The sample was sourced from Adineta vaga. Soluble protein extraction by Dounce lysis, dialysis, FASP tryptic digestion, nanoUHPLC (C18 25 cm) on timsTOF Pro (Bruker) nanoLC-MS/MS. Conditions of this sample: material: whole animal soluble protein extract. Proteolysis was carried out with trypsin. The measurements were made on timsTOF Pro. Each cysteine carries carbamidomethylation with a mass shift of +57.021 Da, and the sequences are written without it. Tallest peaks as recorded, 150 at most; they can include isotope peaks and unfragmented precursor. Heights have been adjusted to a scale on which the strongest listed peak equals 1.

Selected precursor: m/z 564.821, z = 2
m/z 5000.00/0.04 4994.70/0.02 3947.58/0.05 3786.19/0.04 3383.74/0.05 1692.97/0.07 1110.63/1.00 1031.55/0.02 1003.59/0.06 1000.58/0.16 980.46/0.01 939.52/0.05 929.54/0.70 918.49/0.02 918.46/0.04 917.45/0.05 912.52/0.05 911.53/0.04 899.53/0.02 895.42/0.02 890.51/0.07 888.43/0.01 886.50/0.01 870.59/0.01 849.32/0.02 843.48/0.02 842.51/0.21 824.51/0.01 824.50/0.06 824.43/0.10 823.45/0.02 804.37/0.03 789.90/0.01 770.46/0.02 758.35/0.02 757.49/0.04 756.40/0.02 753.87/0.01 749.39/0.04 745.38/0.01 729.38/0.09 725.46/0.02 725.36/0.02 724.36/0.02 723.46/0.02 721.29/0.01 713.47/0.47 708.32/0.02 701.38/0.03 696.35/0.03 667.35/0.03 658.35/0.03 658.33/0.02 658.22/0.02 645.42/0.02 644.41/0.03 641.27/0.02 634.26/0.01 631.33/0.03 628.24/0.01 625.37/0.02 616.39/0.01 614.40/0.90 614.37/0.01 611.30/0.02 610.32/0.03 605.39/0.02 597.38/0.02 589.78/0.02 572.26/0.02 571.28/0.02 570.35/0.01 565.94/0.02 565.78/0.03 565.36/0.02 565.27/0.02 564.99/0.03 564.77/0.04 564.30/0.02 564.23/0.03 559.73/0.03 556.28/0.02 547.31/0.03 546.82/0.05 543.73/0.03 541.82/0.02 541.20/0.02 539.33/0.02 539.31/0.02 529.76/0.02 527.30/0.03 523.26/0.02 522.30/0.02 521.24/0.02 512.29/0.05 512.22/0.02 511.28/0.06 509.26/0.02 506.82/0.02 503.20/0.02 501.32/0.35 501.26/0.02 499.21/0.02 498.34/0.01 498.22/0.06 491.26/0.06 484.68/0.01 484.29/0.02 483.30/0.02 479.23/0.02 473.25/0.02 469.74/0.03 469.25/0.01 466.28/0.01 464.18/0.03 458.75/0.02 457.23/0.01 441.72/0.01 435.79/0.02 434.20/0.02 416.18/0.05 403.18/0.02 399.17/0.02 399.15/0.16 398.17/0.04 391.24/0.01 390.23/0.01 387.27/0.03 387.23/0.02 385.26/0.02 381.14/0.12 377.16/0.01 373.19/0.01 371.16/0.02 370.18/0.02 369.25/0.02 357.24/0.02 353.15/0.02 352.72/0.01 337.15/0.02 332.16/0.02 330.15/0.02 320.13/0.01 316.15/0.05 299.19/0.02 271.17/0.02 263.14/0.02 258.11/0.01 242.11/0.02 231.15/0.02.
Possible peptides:
* QASEVLNVLR, firm, 99%
Formula: C48H85N15O16; Calculated monoisotopic mass: 1127.6299 Da; Backbone bonds with an ion: 7 of 9; Precursor neutral mass: 1127.627 Da; Residues whose order the peaks leave open: V8-R10
Explained peaks: 271.17 y2-17 | 299.19 y5-17(2+) | 316.15 int. SEV | 357.24 y6(2+) | 387.27 y3 | 398.17 b4-18 | 399.15 b4-17 | 416.18 b4 | 483.30 y4-18 | 484.29 y4-17 | 498.22 b5-17 | 501.32 y4 | 597.38 y5-17 | 610.32 b6-18 | 611.30 b6-17 | 614.40 y5 | 713.47 y6 | 724.36 b7-18 | 824.50 y7-18 | 842.51 y7 | 911.53 y8-18 | 912.52 y8-17 | 929.54 y8 | 1000.58 y9